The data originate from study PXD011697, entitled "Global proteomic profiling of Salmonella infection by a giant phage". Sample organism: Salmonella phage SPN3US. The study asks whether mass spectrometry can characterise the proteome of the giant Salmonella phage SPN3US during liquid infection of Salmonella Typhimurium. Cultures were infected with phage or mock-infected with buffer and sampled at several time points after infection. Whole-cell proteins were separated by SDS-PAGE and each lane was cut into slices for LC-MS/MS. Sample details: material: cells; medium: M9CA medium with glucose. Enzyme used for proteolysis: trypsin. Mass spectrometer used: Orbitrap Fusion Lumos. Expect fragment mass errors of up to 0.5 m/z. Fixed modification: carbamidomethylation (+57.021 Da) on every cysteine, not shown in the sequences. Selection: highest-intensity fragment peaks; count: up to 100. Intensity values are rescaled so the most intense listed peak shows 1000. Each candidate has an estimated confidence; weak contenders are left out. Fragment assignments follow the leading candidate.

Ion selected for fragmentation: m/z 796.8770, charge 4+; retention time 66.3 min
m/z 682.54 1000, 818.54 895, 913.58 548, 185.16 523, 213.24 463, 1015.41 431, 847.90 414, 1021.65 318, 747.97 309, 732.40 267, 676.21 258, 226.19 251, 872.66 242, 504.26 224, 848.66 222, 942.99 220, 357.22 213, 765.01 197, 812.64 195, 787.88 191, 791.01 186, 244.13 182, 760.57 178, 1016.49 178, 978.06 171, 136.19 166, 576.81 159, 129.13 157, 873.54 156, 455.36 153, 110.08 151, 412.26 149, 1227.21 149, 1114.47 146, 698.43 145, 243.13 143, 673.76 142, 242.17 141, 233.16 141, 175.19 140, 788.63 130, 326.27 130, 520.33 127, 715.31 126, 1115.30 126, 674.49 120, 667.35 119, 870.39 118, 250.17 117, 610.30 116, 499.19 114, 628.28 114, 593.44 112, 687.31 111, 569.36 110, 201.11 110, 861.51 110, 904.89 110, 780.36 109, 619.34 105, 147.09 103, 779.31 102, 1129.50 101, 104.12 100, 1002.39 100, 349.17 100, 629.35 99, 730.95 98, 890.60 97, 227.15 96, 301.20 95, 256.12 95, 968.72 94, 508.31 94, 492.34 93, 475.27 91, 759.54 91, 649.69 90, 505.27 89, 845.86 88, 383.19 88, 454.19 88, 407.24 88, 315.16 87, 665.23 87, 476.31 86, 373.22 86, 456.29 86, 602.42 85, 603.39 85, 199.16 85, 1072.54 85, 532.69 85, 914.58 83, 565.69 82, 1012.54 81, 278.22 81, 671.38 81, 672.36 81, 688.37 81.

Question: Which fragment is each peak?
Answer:
- 175.19: y1 +R
- 676.21: y6
- 1015.41: y9 +PNK
- 682.54: y12(2+) +PNH
- 747.97: y13(2+) +M
- 847.90: y15(2+) +VT
- 913.58: y16(2+) +M
- 978.06: y17(2+) +E
- 1021.65: y18(2+) +S
- 1114.47: y20(2+) +GE
- 1227.21: y22(2+) +PQ
- 818.54: y22(3+)
- 213.24: b2 +LV
- 326.27: b3 +I
- 455.36: b4 +E
- 569.36: b5 +N
- 732.40: b6 +Y
- 845.86: b15(2+)
- 244.13: y2-18
- 715.31: b6-17
- 185.16: a2
- 104.12: immonium M
- 110.08: immonium H
- 136.19: immonium Y
- 1016.49: y9 13C

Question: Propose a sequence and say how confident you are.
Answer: LVIENYPQGESEMVTMPNHPNKPEMGSR (0.99)

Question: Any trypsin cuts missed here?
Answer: None were missed.

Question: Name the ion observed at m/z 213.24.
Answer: m/z 213.24 = b2; the first 2 residues (LV), charge 1+.

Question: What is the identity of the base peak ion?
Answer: The peak at m/z 682.54 is the ion y12(2+), which here means the last 12 residues (PNHPNKPEMGSR), charge 2+.